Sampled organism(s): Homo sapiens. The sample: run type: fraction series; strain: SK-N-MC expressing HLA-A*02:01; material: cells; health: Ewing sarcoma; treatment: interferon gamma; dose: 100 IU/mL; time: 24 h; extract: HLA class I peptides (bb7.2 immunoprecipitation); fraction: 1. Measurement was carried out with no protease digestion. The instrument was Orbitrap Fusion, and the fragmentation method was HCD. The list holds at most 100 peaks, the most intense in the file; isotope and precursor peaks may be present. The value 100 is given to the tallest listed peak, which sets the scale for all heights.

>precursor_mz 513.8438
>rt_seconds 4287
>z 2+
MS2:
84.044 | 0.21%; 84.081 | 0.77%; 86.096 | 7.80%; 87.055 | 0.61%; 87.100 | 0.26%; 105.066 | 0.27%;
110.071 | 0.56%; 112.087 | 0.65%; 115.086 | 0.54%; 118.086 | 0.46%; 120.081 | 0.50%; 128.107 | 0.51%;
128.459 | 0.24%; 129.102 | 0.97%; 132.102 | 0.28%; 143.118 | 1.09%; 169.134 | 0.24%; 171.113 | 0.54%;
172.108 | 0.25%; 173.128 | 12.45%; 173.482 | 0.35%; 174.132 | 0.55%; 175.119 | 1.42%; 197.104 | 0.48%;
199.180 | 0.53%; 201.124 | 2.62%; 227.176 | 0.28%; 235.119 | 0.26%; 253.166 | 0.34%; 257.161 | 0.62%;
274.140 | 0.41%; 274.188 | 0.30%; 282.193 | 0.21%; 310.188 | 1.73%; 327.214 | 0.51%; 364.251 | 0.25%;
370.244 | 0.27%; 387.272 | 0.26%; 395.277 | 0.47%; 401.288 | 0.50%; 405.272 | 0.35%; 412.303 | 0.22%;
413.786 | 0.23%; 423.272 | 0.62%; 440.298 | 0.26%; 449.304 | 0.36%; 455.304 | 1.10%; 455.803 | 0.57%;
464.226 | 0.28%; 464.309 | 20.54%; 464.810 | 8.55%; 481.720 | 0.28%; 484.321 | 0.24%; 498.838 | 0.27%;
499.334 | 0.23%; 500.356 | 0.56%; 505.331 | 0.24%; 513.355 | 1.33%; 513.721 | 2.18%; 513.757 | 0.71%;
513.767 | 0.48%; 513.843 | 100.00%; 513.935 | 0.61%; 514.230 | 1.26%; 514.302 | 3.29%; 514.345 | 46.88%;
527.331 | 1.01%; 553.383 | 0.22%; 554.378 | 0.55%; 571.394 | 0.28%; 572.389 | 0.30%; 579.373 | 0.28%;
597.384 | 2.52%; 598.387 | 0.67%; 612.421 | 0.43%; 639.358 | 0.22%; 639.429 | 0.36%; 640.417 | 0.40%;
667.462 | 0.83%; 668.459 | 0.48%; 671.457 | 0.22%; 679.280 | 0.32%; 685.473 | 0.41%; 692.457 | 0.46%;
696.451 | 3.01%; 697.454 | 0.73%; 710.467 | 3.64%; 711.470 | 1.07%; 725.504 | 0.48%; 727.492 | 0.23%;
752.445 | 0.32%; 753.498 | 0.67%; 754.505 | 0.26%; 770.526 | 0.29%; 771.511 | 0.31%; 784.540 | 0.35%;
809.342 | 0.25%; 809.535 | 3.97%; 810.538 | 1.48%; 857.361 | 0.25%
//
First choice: SILGRIIRV
Estimated probability: 98%
Mods: none | Molecular formula: C46H87N15O11 | Theoretical neutral mass: 1025.6709 Da | Precursor mass error: +2.0 ppm | Intensity explained: 56% | Bond coverage: 5 of 8 | Source protein: Terminal nucleotidyltransferase 4B (TENT4B, Q8NDF8) | Residues: 409-417 | Taxon: Homo sapiens | Measured neutral mass: 1025.673 Da | Stretches of unproven order: S1-I2, L3-R5
Matched peaks:
513.843	precursor++
173.128	a2
86.096	Imm-L/I
809.535	y7-NH3
696.451	y6-NH3
201.124	b2
810.538	y7-NH3 iso1
455.304	b8++
143.118	int. LG-CO
527.331	b5
697.454	y6-NH3 iso1
753.498	b7
112.087	Imm-R-NH3
257.161	y2-NH3
455.803	b8++ iso1
500.356	y4
174.132	a2 iso1
171.113	int. LG
199.180	int. IL-CO
327.214	int. LGR
725.504	a7
118.086	y1
612.421	a6
640.417	b6
639.429	y5-NH3
405.272	y7-NH3++
274.188	y2
227.176	int. IL
370.244	y3-NH3
87.100	Imm-L/I iso1
754.505	b7 iso1
387.272	y3
440.298	int. ILGR
505.331	precursor-NH3++
413.786	y7++
499.334	a5